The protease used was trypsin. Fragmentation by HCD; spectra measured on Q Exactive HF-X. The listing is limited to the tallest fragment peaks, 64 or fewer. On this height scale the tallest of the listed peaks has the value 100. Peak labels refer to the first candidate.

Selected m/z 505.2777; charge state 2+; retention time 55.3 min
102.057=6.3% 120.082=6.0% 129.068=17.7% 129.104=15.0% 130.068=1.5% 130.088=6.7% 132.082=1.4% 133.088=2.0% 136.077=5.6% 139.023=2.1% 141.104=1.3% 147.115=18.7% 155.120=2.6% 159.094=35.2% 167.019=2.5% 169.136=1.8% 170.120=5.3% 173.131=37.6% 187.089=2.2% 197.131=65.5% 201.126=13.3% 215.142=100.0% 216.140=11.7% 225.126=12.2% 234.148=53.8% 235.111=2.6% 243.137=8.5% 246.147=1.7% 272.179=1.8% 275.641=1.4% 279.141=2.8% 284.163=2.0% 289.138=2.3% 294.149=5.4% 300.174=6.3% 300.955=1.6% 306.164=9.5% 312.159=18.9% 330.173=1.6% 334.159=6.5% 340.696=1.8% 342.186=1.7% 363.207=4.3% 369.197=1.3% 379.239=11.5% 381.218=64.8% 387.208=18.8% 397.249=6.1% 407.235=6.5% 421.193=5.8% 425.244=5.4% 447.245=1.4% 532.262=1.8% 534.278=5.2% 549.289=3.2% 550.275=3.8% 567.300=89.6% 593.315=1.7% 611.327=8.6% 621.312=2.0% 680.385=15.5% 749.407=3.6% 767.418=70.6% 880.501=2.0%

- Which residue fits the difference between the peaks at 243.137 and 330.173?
  Observed 87.036, residue mass 87.032, matched to serine (S).

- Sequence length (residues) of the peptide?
  It contains 8 residues.

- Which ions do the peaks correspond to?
  102.06: a1; 120.08: immonium F; 129.10: y1-H2O; 130.09: y1-NH3; 147.12: y1; 159.09: immonium W; 173.13: int(IS-CO); 201.13: int(IS); 215.14: a2; 216.14: y2-H2O; 225.13: b2-H2O; 234.15: y2; 235.11: int(FS); 243.14: b2; 272.18: int(LW-CO); 275.64: y4-NH3++; 300.17: int(LW); 306.16: int(WF-CO); 312.16: b3-H2O; 330.17: b3; 334.16: int(WF); 340.70: y5++; 363.21: y3-H2O; 369.20: int(SLW-H2O); 381.22: y3; 387.21: int(SLW); 421.19: int(WFS); 425.24: b4-H2O; 447.25: int(LWF); 534.28: int(SLWF); 549.29: y4-H2O; 550.28: y4-NH3; 567.30: y4; 611.33: b5-H2O; 680.39: y5; 749.41: y6-H2O; 767.42: y6; 880.50: y7

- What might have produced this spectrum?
  1. EISLWFSK: 99%

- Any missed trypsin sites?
  There are none.

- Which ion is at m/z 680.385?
  That peak, m/z 680.385, is y5: the last 5 residues (LWFSK), charge 1+.

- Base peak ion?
  The signal at m/z 215.142 is annotated a2: the first 2 residues (EI), charge 1+, minus CO.